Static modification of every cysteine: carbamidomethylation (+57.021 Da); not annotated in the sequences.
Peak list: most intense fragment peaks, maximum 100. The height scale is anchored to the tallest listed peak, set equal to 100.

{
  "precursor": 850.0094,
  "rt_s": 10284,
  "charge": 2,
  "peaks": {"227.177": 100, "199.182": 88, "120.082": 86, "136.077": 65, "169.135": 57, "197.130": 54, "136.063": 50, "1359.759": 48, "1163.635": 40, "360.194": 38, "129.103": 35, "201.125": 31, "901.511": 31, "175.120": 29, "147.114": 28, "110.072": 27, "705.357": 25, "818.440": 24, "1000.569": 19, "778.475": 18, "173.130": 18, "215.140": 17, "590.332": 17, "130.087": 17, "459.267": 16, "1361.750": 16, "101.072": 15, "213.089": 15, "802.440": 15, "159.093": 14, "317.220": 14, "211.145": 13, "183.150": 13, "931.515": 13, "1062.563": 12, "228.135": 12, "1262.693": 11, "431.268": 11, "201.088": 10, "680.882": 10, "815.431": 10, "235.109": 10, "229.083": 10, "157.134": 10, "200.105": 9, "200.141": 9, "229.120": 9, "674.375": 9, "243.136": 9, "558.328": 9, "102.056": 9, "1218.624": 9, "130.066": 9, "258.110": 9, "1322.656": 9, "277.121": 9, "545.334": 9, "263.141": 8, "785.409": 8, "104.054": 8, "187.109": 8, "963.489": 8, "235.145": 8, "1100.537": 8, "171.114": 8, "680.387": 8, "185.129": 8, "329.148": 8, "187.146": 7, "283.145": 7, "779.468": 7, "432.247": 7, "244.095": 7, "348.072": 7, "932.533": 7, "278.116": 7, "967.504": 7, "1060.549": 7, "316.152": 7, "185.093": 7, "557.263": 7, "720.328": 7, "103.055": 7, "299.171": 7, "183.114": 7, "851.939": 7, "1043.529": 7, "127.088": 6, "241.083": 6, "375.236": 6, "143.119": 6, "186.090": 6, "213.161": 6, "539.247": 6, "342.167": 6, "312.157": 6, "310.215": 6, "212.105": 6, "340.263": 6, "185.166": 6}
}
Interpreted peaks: 227.177 b2, 199.182 a2, 136.077 imm. Y, 1359.759 y12, 1163.635 y10, 360.194 internal PVY, 129.103 y1-H2O, 901.511 y8, 147.114 y1, 1000.569 y9, 130.087 y1-NH3, 101.072 imm. Q, 802.440 y7, 317.220 y3, 1262.693 y11, 674.375 y6, 558.328 internal PVYVV, 102.056 imm. E, 545.334 y5, 785.409 y7-NH3, 680.387 y12²⁺, 432.247 y4, 310.215 internal IPV, 340.263 b3
Interpretation: LIIPVYVVQELDGLK
Estimated confidence: 0.99
Mods: none
Intensity explained: 39%
Cleavages seen: 12 of 14
Organism: Candida albicans
Measured neutral mass: 1698.004 Da
Order not fixed by the main ion series: G13-L14

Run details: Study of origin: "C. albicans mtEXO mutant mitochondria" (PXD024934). This one is from Candida albicans. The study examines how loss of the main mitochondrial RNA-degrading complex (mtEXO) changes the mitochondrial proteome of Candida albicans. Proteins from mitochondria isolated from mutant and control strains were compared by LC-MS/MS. Enzyme: trypsin. Run on LTQ Orbitrap Elite, fragmented with HCD.